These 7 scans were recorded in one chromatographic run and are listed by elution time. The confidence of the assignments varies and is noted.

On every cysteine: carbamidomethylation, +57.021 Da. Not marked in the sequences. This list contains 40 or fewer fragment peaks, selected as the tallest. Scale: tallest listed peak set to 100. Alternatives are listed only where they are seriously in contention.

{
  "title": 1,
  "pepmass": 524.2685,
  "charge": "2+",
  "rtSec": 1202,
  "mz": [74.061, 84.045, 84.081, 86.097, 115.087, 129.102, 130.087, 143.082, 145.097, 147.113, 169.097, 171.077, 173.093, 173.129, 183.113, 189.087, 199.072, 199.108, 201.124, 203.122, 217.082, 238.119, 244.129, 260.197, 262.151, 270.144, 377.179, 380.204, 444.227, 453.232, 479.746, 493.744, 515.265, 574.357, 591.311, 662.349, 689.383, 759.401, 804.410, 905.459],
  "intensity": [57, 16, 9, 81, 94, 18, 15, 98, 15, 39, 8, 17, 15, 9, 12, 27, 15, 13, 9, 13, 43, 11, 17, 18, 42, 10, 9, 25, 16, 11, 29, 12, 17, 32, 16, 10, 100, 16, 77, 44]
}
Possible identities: {"NEAWTWLK": "80%"}
Interpreted peaks:
74.061 immonium T
84.045 immonium E-H2O
84.081 immonium K-NH3
86.097 immonium L/I
129.102 y1-H2O
130.087 y1-NH3
147.113 y1
260.197 y2
515.265 prec-H2O++
804.410 y6

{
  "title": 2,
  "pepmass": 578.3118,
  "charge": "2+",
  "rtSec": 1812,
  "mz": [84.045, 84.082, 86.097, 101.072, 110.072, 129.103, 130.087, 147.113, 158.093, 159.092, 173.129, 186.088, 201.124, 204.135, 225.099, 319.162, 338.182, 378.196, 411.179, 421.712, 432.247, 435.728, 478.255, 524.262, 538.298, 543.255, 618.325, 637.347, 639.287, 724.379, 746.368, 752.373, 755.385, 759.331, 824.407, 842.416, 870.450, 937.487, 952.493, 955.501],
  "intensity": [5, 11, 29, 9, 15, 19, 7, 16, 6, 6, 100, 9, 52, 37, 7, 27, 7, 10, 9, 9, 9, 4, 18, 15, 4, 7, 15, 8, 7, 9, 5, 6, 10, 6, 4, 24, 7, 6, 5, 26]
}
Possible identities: not identified

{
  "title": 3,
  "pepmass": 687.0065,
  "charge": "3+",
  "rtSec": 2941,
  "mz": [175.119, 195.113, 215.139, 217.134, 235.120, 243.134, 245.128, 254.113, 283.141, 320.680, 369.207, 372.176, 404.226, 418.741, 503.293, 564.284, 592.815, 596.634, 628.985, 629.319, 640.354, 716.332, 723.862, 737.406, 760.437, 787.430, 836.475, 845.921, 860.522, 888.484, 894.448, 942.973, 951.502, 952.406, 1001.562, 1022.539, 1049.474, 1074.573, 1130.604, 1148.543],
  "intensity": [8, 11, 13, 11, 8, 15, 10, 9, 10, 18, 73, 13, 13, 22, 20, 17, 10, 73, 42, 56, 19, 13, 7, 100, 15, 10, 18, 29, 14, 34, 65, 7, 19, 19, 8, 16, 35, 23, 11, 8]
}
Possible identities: unidentified

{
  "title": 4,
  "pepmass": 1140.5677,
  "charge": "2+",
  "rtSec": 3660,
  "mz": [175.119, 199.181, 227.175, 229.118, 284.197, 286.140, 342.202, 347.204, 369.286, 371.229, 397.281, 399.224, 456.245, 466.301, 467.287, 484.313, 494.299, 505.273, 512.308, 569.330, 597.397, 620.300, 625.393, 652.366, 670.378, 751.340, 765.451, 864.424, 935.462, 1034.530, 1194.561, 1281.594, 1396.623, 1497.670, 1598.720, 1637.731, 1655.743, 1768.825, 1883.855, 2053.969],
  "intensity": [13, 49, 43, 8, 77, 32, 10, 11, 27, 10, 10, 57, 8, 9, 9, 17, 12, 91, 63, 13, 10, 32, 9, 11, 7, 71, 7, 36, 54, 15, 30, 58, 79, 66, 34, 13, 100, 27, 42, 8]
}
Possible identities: no peptide assigned
Several fragments fit a peptide of similar m/z: IIGIDLGTTNSCVAIMDGTTAR (2+, m/z 1140.07): y1 175.119, b2 227.175, b3 284.197, y3 347.204, b4 397.281, y5 505.273, b5 512.308, y6 620.300, b6 625.393, y7 751.340, y8 864.424, y9 935.462, y10 1034.530, y11 1194.561, y12 1281.594

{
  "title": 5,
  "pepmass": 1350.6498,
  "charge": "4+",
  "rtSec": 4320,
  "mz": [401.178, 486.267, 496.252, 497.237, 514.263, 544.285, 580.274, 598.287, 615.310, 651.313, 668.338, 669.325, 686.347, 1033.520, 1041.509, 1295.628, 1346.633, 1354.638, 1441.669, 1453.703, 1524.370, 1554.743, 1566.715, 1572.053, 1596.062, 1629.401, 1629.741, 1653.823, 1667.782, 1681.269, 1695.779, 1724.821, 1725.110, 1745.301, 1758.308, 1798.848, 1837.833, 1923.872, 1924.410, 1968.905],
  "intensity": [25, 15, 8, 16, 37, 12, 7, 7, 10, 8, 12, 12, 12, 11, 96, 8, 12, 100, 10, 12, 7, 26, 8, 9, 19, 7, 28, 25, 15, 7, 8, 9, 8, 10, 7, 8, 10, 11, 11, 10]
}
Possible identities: unknown

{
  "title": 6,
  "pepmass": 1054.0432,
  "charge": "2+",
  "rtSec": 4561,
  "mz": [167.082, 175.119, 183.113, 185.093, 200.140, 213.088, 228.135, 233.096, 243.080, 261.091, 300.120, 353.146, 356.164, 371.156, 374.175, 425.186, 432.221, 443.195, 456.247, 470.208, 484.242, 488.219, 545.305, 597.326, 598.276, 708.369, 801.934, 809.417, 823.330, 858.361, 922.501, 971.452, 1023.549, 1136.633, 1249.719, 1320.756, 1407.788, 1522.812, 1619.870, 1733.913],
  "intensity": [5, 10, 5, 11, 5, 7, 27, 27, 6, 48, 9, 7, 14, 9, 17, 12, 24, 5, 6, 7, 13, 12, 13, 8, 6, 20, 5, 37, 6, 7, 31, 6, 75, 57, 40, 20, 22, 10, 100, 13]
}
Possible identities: not identified

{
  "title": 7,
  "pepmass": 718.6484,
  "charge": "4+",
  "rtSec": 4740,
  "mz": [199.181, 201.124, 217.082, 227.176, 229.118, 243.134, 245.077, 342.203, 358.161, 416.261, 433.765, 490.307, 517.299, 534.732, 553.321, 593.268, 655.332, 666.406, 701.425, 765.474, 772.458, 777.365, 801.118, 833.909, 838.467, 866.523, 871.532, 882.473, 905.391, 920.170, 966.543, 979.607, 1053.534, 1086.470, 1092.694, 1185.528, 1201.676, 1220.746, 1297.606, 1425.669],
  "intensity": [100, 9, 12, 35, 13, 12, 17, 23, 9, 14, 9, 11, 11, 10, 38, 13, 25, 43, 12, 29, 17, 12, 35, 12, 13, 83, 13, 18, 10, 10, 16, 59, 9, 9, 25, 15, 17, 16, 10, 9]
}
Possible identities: {"LTDIWLNVGGLSSQLLQKNDFPLATK": "45%"}
Interpreted peaks:
517.299 y9++
838.467 b7-H2O
920.170 y25+++

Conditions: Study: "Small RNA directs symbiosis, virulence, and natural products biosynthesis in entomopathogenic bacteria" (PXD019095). The origin of the sample is Photorhabdus laumondii. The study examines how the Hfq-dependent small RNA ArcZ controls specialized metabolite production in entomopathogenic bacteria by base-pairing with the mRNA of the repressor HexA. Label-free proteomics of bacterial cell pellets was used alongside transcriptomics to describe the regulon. Cell pellets lysed in deoxycholate buffer, reduced with TCEP, alkylated with chloroacetamide, trypsin digested, desalted on C18 spin columns; nanoLC C18 30 min gradient on Q Exactive Plus, label-free quantification. The digesting enzyme was trypsin.